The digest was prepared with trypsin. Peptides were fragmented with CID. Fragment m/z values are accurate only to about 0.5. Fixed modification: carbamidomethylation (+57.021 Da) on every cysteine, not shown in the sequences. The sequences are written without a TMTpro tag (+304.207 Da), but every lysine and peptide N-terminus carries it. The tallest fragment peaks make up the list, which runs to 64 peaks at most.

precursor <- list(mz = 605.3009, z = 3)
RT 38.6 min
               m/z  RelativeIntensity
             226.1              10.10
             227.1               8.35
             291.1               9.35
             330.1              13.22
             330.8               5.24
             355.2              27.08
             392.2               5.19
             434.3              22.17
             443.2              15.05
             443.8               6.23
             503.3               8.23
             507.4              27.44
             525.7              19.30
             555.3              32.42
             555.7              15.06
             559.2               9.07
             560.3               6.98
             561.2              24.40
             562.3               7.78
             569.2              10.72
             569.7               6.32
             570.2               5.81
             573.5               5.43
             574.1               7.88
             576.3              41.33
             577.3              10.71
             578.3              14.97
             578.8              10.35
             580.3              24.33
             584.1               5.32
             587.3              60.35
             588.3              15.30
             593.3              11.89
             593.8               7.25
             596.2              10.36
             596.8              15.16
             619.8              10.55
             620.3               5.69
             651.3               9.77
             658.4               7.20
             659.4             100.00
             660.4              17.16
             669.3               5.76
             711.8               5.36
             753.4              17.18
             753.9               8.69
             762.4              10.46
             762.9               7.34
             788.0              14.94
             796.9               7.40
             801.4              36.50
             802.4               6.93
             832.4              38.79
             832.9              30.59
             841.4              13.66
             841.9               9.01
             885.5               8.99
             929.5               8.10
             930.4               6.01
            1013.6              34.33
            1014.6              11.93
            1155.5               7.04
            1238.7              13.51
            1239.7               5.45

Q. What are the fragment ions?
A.
m/z 659.4: b3
m/z 576.3: y6
m/z 832.4: b13-H2O²⁺
m/z 801.4: y8
m/z 1013.6: b6
m/z 507.4: b6²⁺
m/z 434.3: b1
m/z 753.4: b11-H2O²⁺
m/z 660.4: b3 13C
m/z 555.7: b7²⁺
m/z 841.4: b13²⁺
m/z 1238.7: b8
m/z 1014.6: b6 13C
m/z 577.3: y6 13C
m/z 619.8: b8²⁺
m/z 762.4: b11²⁺
m/z 291.1: y3
m/z 559.2: y6-NH3
m/z 885.5: b5
m/z 503.3: a2
m/z 929.5: y9
m/z 796.9: b12-H2O²⁺
m/z 1155.5: y11
m/z 802.4: y8 13C
m/z 930.4: y9 13C
m/z 1239.7: b8 13C
m/z 711.8: b10²⁺
m/z 392.2: y4

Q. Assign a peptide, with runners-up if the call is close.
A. EPQPEQPQPSTSAN (prob. 99%)